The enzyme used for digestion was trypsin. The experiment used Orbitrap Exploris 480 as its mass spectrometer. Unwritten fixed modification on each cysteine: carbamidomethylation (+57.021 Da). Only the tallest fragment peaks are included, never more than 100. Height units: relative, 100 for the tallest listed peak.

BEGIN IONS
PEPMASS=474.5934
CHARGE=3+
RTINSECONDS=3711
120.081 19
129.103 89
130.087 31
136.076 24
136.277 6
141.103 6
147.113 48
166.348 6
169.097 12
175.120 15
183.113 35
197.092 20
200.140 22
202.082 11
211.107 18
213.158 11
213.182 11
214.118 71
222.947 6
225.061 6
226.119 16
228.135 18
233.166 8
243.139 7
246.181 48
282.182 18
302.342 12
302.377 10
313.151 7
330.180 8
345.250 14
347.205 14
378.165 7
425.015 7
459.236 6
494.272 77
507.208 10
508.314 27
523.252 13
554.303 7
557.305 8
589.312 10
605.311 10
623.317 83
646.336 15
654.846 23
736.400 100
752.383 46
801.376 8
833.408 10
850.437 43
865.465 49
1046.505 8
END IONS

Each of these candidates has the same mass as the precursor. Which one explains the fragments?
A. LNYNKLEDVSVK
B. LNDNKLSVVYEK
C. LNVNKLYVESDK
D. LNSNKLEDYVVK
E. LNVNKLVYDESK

Best fit: D
Matched b and y ions stand at 4 for A, 3 for B, 3 for C, 10 for D and 3 for E.

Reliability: secure
Fragment assignments: y1-H2O at 129.103, y1-NH3 at 130.087, imm Y at 136.076, y1 at 147.113, a2 at 200.140, b2-NH3 at 211.107, b2 at 228.135, y2 at 246.181, int(SNK) at 330.180, y3 at 345.250, int(DYV) at 378.165, int(EDYV) at 507.208, y4 at 508.314, y9++ at 554.303, b5 at 557.305, y10-NH3++ at 589.312, y11-NH3++ at 646.336, y11++ at 654.846, y6 at 752.383, y7 at 865.465